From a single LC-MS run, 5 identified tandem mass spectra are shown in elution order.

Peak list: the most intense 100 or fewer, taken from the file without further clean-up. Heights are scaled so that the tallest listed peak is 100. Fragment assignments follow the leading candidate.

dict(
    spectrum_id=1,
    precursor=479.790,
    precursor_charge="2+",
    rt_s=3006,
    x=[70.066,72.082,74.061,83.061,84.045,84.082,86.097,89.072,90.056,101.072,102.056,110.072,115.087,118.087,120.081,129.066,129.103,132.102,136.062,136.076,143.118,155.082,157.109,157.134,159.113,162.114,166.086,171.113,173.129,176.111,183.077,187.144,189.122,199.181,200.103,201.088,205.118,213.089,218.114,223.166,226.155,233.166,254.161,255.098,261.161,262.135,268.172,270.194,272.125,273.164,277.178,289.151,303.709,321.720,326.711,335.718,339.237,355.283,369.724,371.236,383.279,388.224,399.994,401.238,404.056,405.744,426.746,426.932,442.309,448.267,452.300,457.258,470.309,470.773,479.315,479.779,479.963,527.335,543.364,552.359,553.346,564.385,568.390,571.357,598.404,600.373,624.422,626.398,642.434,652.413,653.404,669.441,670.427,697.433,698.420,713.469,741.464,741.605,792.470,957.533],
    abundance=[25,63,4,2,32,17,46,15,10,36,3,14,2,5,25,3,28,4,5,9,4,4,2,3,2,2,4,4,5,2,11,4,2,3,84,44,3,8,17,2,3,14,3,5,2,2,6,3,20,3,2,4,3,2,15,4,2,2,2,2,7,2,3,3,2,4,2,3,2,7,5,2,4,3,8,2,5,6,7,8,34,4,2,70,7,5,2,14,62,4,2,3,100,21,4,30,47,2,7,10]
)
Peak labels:
- y1, 90.056
- y2, 218.114
- y3, 289.151
- y4, 388.224
- b2, 270.194
- b3, 383.279
- b4, 470.309
- b5, 571.357
- b6, 670.427
- b6(2+), 335.718
- b7, 741.464
- b7(2+), 371.236
- y2-H2O, 200.103
- y2-NH3, 201.088
- y3-NH3, 272.125
- b4-H2O, 452.300
- b5-H2O, 553.346
- b5-H2O(2+), 277.178
- b6-H2O, 652.413
- b6-NH3, 653.404
- b6-H2O(2+), 326.711
- b8-NH3(2+), 426.746
- a3, 355.283
- a5, 543.364
- a6, 642.434
- a7, 713.469
- VA-CO internal, 143.118
- VA internal, 171.113
- LSTV internal, 401.238
- imm(V), 72.082
- imm(T), 74.061
- imm(Q-NH3), 84.045
- imm(L/I), 86.097
- imm(Q), 101.072
Candidate: RLLSTVAQA [almost certain]
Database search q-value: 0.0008

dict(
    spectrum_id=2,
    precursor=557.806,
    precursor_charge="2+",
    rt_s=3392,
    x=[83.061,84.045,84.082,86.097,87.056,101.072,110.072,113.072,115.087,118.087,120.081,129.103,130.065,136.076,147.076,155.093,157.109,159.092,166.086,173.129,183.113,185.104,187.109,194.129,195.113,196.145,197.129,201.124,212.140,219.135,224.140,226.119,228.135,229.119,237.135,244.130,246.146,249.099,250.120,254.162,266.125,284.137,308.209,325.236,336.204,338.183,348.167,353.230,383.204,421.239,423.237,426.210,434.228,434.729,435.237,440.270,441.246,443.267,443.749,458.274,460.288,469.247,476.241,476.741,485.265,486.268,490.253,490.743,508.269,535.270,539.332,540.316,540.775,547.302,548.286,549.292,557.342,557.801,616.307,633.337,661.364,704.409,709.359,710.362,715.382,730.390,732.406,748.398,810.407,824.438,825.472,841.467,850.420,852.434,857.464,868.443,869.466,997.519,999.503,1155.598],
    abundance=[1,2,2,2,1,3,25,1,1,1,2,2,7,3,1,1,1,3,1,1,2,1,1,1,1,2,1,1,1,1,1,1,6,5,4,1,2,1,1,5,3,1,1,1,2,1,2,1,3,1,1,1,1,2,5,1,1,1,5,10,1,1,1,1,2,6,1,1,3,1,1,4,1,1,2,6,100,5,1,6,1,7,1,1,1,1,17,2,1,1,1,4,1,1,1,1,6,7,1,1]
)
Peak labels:
- y1, 118.087
- y2, 246.146
- y3, 383.204
- b4, 486.268
- b5, 633.337
- b6, 732.406
- b7, 869.466
- b7(2+), 435.237
- b8, 997.519
- y2-H2O, 228.135
- y2-NH3, 229.119
- b3-H2O, 353.230
- b4-NH3, 469.247
- b5-NH3, 616.307
- b6-NH3, 715.382
- b7-NH3, 852.434
- a4, 458.274
- a6, 704.409
- a7, 841.467
- p-NH3(2+), 549.292
- p(2+), 557.801
- VH internal, 237.135
- HQ internal, 266.125
- imm(Q-NH3), 84.045
- imm(L/I), 86.097
- imm(Q), 101.072
- imm(H), 110.072
- imm(F), 120.081
Candidate: RTIDFVHQV [almost certain]
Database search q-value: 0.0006

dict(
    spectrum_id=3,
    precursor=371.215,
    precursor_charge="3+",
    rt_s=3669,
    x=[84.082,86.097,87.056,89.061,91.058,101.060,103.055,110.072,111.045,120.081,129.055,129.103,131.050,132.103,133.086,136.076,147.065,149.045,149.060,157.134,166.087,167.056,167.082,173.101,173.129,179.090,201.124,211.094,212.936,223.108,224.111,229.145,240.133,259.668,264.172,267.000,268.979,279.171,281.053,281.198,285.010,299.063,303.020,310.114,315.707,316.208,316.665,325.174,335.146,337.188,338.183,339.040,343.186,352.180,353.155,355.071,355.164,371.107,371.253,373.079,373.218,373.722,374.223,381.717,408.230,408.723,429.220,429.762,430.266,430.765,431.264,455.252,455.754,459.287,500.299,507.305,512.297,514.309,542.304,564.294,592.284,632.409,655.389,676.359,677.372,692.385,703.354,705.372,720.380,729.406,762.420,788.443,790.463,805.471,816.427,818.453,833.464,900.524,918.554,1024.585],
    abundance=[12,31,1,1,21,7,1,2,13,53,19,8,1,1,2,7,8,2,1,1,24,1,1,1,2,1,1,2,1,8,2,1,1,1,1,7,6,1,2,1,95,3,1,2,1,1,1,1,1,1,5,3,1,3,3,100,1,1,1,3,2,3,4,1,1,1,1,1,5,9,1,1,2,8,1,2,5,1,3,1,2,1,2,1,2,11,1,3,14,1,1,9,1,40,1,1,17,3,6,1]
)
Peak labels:
- y1, 166.087
- y2, 279.171
- b5(2+), 325.174
- b6, 720.380
- b7, 833.464
- b5-NH3(2+), 316.665
- b6-NH3, 703.354
- b6-NH3(2+), 352.180
- b7-NH3, 816.427
- b7-H2O(2+), 408.230
- b7-NH3(2+), 408.723
- a2, 264.172
- a6, 692.385
- a7, 805.471
- SRNA internal, 429.220
- imm(K-NH3), 84.082
- imm(L/I), 86.097
- imm(N), 87.056
- imm(F), 120.081
- imm(Y), 136.076
Candidate: KYSRNALLF [highly likely]
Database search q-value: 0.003

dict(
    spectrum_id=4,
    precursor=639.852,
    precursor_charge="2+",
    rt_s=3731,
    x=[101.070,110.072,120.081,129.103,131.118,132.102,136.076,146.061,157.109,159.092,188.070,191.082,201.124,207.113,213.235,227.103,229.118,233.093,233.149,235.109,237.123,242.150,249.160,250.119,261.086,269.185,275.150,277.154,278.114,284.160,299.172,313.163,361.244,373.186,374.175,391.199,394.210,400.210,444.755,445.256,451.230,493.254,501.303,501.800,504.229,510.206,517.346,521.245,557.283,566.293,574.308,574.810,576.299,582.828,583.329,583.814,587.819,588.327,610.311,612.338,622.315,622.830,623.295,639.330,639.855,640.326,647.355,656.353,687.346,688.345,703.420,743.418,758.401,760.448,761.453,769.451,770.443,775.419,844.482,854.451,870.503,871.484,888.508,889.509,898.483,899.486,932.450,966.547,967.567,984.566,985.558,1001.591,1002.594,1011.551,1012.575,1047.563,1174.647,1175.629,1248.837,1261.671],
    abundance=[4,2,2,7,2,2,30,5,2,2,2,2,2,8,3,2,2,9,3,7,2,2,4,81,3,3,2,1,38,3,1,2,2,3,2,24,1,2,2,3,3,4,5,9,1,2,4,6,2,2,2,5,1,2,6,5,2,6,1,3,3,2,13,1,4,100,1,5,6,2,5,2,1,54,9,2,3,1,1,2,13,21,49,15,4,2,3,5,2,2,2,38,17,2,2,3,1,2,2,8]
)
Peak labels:
- y1, 132.102
- y2, 233.149
- y3, 361.244
- y4, 517.346
- y5, 703.420
- y6, 760.448
- y7, 888.508
- y7(2+), 444.755
- y8, 1001.591
- y8(2+), 501.303
- y9(2+), 582.828
- b2, 278.114
- b3, 391.199
- b9(2+), 574.308
- y6-NH3, 743.418
- y7-H2O, 870.503
- y7-NH3, 871.484
- y8-NH3, 984.566
- b2-NH3, 261.086
- b3-H2O, 373.186
- b3-NH3, 374.175
- a2, 250.119
- p(2+), 639.855
- LQ internal, 242.150
- YL-CO internal, 249.160
- YL internal, 277.154
- LQG internal, 299.172
- GWR internal, 400.210
- imm(Q), 101.070
- imm(Y), 136.076
- imm(W), 159.092
- y6 13C, 761.453
- y7 13C, 889.509
- y8 13C, 1002.594
Candidate: NYLQGWRKTL [almost certain]
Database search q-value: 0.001

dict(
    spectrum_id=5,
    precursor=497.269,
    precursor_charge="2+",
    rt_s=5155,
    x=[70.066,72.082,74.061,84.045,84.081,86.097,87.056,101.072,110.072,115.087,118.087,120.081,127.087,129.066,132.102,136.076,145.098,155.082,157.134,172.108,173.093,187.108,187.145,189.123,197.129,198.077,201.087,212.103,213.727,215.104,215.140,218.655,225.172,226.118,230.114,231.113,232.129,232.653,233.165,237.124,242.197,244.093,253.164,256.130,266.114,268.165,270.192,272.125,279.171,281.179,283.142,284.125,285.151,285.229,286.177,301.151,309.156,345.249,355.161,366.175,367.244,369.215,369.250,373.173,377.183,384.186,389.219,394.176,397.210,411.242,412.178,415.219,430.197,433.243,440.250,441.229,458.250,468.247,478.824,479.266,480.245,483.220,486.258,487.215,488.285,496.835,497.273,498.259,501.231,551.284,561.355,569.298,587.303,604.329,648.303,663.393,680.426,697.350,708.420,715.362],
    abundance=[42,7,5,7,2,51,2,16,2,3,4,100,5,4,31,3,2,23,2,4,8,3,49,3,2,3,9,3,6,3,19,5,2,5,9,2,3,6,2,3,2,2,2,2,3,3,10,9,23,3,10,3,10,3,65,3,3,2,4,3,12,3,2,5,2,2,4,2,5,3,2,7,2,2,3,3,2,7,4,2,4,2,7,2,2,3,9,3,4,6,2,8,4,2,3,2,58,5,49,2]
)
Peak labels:
- y1, 132.102
- y2, 279.171
- b2, 215.140
- b3, 286.177
- b4, 415.219
- b5, 486.258
- b6, 587.303
- b7, 715.362
- y3-H2O, 389.219
- b2-H2O, 197.129
- b3-H2O, 268.165
- b4-H2O, 397.210
- b5-H2O, 468.247
- b6-H2O, 569.298
- b7-H2O, 697.350
- a1, 74.061
- a2, 187.145
- AT-CO internal, 145.098
- AT-H2O internal, 155.082
- AT internal, 173.093
- AE internal, 201.087
- TQ-H2O internal, 212.103
- TQ internal, 230.114
- AEA internal, 272.125
- ATQ-H2O internal, 283.142
- ATQ internal, 301.151
- AEAT internal, 373.173
- TQF internal, 377.183
- EATQ internal, 430.197
- imm(E-H2O), 84.045
- imm(L/I), 86.097
- imm(Q), 101.072
- imm(F), 120.081
Candidate: TLAEATQFL [almost certain]
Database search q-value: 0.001
Likely co-fragmented peptide: RLPPPFPGL (2+), giving y2 189.123, b2 270.192, b3 367.244, y4 433.243, b5 561.355, b6 708.420

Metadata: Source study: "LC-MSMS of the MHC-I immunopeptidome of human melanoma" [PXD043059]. The specimen is from Homo sapiens. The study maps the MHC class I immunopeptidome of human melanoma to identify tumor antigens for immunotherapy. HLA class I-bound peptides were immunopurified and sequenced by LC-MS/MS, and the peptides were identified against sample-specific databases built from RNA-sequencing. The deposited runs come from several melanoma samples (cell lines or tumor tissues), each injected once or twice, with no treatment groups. Sample details: extract: MHC class I immunoprecipitated peptides. There was no protease digestion in this experiment. The spectra were recorded on orbitrap.